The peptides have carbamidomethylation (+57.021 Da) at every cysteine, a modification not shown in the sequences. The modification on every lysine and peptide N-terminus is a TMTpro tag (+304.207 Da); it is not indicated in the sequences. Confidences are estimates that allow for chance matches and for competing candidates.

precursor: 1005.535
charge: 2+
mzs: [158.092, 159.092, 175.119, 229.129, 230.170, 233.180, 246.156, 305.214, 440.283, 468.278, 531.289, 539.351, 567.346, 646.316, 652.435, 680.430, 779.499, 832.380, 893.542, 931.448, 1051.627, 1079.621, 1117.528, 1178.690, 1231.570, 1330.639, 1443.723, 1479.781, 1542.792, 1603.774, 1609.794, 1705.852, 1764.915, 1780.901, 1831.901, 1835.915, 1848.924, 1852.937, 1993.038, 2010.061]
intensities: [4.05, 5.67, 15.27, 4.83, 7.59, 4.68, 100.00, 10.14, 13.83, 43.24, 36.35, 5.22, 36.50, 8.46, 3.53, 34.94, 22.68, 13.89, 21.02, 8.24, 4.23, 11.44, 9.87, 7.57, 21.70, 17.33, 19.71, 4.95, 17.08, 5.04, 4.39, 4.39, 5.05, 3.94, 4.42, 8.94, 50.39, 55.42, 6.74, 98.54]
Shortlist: {"YVLVNWVGEDVADAR": "high"}
Elemental formula: C85[13C]7H141N21[15N]2O27
Monoisotopic mass: 2009.0543 Da
Bonds covered: 11 of 14
From protein: Drebrin (DBN1, A0A9F2NGA0)
Protein positions: 80-94
Protein's organism: Python bivittatus
Measured neutral mass: 2009.055 Da
Order taken from the database: G8-E9, V11-D13
Peak assignments: 175.119: y1; 246.156: y2; 531.289: y5; 646.316: y6; 832.380: y8; 931.448: y9; 1117.528: y10; 1231.570: y11; 1330.639: y12; 1443.723: y13; 1542.792: y14; 468.278: b1; 567.346: b2; 680.430: b3; 779.499: b4; 893.542: b5; 1079.621: b6; 1178.690: b7; 1479.781: b10; 1764.915: b13; 158.092: y1-NH3; 229.129: y2-NH3; 440.283: a1; 539.351: a2; 652.435: a3; 1051.627: a6; 2010.061: parent; 159.092: imm. W; 305.214: intact tag

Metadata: The sample derives from Python bivittatus. Sample conditions: material: heart ventricle tissue; mixed: pooled feeding timepoints (TMT multiplex). Digested with trypsin. The measurements were made on Q Exactive HF-X. These are deconvoluted peaks, so an ion of higher charge, the precursor included, can appear at its 1+ m/z.